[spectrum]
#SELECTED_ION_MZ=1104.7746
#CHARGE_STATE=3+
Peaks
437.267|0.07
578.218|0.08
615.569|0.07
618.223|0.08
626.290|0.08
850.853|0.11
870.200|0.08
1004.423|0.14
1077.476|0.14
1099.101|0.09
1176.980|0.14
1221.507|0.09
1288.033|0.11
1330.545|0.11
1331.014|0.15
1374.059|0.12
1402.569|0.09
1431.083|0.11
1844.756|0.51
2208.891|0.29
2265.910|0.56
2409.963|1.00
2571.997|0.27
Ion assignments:
626.29: y6
850.85: y20++
1004.42: y23++
1077.48: y11
1099.10: prec-NH3+++
1176.98: y28++
1221.51: y13
1330.55: y31++
1374.06: y32++
1402.57: y33++
1431.08: y34++
1844.76: y22
2208.89: y26
2265.91: y27
2409.96: y29
Peptide candidates:
1) GSYGSGGSSYGSGGGSYGSGGGGGGHGSYGSGSSSGGYR (probable)
Formula: C133H186N44O57; Monoisotopic mass: 3311.3008 Da; Precursor mass error: +0.3 ppm; Share of listed intensity explained: 80%; Bonds covered: 14 of 38; Species: Homo sapiens; Stretches of unproven order: G1-S5, S9-Y10, G14-S16, G18-S19, G20-H26, G27-S28, Y29-S33, S34-R39

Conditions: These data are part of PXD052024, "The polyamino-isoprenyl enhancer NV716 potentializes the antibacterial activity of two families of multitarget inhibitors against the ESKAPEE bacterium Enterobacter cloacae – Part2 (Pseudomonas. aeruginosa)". The sample is from Pseudomonas aeruginosa BWHPSA046. Sample details: strain: PAO1; material: total cell lysate; extract: streptavidin enrichment of desthiobiotin-clicked proteins. Proteins were subjected to digestion with trypsin. Note that the instrument was Q Exactive Plus. Processing: isotope clusters collapsed and converted to charge 1; other peaks left as measured.